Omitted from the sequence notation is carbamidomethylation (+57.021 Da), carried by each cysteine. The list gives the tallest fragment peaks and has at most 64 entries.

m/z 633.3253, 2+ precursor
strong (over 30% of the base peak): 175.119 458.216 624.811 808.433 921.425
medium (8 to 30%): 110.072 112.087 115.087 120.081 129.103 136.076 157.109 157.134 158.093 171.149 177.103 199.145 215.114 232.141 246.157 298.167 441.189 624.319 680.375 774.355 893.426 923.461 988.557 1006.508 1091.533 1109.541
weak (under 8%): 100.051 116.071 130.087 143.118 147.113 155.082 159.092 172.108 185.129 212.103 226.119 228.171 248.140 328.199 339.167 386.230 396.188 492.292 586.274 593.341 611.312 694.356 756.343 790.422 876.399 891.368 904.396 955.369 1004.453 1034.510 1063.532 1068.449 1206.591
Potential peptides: {"RWDQSTFIGR": 0.65, "RWDQSTFLGR": 0.35}
I/L variants: identical fragment masses.
Assigned peaks (top candidate):
- 112.087: imm(R-NH3)
- 120.081: imm(F)
- 157.109: y1-H2O+
- 158.093: y1-NH3+
- 159.092: imm(W)
- 175.119: y1+
- 215.114: y2-NH3+
- 232.141: y2+
- 328.199: y3-NH3+
- 441.189: b3-NH3+
- 458.216: b3+
- 492.292: y4+
- 586.274: b4+
- 593.341: y5+
- 624.319: prec-H2O++
- 624.811: prec-NH3++
- 680.375: y6+
- 756.343: b6-H2O+
- 774.355: b6+
- 790.422: y7-H2O+
- 808.433: y7+
- 893.426: a7+
- 904.396: b7-NH3+
- 921.425: b7+
- 923.461: y8+
- 1006.508: a8+
- 1034.510: b8+
- 1063.532: a9+
- 1091.533: b9+
- 1109.541: y9+

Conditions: The biological material was derived from Homo sapiens. Experimental condition: clinical group: histologically normal; time: adult; material: kidney; extract: basic reversed-phase peptide fractionation; method: basic reversed-phase fractionation, LTQ Orbitrap Velos; fraction: 23. Fragmented using HCD.